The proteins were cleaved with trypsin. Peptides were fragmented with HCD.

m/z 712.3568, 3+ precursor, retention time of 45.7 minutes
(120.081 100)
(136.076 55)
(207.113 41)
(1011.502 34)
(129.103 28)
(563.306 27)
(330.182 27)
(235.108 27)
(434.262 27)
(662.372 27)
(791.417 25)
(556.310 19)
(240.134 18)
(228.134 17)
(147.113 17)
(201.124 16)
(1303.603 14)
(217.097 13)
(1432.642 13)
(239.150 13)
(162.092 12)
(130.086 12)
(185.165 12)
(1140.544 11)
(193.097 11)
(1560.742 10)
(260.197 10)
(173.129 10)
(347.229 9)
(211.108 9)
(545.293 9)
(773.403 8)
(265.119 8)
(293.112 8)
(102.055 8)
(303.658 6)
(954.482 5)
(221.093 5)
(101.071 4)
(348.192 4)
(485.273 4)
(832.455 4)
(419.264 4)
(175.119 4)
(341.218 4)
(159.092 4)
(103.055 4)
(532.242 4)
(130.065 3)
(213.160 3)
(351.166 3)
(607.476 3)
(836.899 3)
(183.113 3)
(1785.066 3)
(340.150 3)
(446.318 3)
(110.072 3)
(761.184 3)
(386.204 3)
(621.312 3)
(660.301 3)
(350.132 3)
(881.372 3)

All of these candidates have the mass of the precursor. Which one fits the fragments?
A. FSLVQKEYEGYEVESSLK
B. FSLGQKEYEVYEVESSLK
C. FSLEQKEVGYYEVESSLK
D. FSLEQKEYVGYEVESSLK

FSLVQKEYEGYEVESSLK, labeled A. The b and y ions that match come to 16 for A, 10 for B, 10 for C and 11 for D.

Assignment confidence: 99%
Interpreted peaks: imm. Q 101.071 | imm. E 102.055 | imm. F 120.081 | y_1-18 129.103 | y_1-17 130.086 | imm. Y 136.076 | y_1 147.113 | int(SL-28) 173.129 | int(SL-18) 183.113 | int(LV-28) 185.165 | int(GY-28) 193.097 | int(SL) 201.124 | a_2 207.113 | int(LV) 213.160 | b_2-18 217.097 | int(GY) 221.093 | int(VQ) 228.134 | b_2 235.108 | y_2 260.197 | int(EY-28) 265.119 | int(EY) 293.112 | b_3-18 330.182 | int(LVQ) 341.218 | y_3 347.229 | b_3 348.192 | int(YEG) 350.132 | int(QKE) 386.204 | y_4 434.262 | int(VQKE) 485.273 | y_5-18 545.293 | y_5 563.306 | y_6 662.372 | y_7-18 773.403 | y_7 791.417 | b_7 832.455 | y_8 954.482 | y_9 1011.502 | y_10 1140.544 | y_11 1303.603 | y_12 1432.642 | y_13 1560.742